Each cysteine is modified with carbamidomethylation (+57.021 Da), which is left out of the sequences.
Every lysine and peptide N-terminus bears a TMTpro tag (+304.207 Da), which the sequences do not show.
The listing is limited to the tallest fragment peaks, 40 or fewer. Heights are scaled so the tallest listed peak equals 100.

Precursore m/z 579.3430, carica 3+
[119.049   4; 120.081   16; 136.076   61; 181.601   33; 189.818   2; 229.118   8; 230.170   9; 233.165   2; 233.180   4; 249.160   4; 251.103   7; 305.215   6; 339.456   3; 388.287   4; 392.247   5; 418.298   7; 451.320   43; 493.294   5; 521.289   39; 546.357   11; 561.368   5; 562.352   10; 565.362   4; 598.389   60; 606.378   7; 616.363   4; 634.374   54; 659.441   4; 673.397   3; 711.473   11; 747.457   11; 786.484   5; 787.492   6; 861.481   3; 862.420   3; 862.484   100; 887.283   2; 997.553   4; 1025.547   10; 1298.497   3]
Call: SEILDYLFK - firm
Modifications: only the fixed ones; Precursor mass error: +1.1 ppm; Bonds covered: 8 of 8; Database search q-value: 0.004; Source protein: Galactocerebrosidase (Galc, P54818); Organism: Mus musculus; Observed mass: 1735.007 Da; Residues whose order the peaks leave open: none
Ion assignments: 451.320 = y1, 598.389 = y2, 711.473 = y3, 392.247 = b1, 521.289 = b2, 634.374 = b3, 747.457 = b4, 862.484 = b5, 1025.547 = b6, 616.363 = b3-H2O, 493.294 = a2, 606.378 = a3, 997.553 = a6, 229.118 = internal-LD, 120.081 = immonium F, 136.076 = immonium Y, 305.215 = tag ion

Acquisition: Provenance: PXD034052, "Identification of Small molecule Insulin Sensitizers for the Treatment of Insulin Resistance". Sample origin: Mus musculus. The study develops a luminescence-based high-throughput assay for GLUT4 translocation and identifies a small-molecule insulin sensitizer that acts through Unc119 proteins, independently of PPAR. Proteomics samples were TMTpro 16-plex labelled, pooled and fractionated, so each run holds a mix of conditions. Peptides were produced with trypsin as the protease. Spectra were recorded on Orbitrap Eclipse using HCD fragmentation.